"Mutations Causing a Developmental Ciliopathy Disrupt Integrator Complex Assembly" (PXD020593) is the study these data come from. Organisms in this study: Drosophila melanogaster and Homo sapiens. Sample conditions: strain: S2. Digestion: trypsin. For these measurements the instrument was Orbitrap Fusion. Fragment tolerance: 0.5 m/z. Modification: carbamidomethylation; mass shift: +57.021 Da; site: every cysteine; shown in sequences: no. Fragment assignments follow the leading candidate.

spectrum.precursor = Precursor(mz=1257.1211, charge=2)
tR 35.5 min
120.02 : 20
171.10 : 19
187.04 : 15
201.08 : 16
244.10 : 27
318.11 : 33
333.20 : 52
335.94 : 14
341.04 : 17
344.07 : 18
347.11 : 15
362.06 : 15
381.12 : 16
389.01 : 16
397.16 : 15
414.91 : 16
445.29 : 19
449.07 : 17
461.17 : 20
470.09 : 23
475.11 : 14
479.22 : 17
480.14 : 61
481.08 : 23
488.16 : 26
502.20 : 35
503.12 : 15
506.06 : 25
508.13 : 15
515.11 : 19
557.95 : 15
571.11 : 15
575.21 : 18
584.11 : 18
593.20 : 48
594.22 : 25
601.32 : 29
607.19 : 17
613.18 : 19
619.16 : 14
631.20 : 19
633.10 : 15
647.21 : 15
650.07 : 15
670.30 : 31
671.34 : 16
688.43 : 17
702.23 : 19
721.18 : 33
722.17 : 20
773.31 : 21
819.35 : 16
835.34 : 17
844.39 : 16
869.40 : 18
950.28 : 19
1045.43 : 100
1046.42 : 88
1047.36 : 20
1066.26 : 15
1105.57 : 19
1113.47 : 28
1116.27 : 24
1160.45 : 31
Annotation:
333.20: y3 +GTR
480.14: y4 +F
593.20: y5 +L
721.18: y6 +Q
1045.43: y9 +PNL
1160.45: y10 +D
171.10: b2 +AV
506.06: b5 +STF
619.16: b6 +L
950.28: b9 +MSL
575.21: y5-18
341.04: b4-18
488.16: b5-18
819.35: b8-18
120.02: imm F
481.08: y4 M+1
594.22: y5 M+1
722.17: y6 M+1
Top hit: AVSTFLMSLNSSDDPNLQLFGTR
Confidence: 0.90
Mass error: +0.3 ppm; Bond coverage: 10 of 22; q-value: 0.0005; Precursor neutral mass: 2512.228 Da; Stretches of unproven order: A1-V2, S3-F5, M7-L9, N10-D13, P15-L17, G21-R23